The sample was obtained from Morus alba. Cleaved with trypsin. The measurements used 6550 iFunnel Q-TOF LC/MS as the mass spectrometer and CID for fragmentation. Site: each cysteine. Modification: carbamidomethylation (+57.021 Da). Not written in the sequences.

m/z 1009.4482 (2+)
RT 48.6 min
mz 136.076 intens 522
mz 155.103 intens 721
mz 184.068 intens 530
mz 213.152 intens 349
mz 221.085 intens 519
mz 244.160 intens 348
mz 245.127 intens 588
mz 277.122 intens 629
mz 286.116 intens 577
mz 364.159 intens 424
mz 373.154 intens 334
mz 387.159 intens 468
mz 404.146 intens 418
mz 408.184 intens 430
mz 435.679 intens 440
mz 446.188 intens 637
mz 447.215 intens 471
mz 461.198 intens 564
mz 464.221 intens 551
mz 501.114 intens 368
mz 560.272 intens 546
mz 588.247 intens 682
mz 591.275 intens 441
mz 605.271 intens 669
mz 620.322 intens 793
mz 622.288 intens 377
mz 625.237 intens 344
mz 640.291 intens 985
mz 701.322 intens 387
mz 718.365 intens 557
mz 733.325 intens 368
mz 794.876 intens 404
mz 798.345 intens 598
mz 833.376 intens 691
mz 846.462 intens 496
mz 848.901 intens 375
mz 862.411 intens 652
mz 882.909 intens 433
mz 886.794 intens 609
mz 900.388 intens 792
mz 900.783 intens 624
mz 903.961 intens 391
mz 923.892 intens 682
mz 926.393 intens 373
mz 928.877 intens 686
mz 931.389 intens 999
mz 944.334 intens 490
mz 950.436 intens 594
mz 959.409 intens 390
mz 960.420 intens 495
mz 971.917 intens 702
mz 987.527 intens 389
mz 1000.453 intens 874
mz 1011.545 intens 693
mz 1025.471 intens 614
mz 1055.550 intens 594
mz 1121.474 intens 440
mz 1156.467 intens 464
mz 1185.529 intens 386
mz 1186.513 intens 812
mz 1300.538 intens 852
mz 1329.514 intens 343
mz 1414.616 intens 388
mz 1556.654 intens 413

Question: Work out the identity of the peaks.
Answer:
931.389  y_16²⁺
1000.453  precursor-H2O²⁺
1300.538  y_11
620.322  y_6
971.917  b_17²⁺
833.376  b_8
588.247  b_6-NH3
605.271  b_6
862.411  y_8
1025.471  y_9
286.116  int GNN
718.365  b_7
464.221  y_5
136.076  imm. Y
1156.467  b_10
701.322  b_7-NH3
1185.529  y_10

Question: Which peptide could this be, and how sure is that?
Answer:
1) VGYGNNLDCYNQRPFGSG - near certain, 99%

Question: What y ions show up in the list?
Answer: y5, y6, y8, y9, y10, y11 and y16.

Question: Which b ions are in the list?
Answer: b6, b7, b8, b10 and b17.

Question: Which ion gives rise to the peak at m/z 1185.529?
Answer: What appears at m/z 1185.529 is y_10, namely the last 10 residues (CYNQRPFGSG), charge 1+.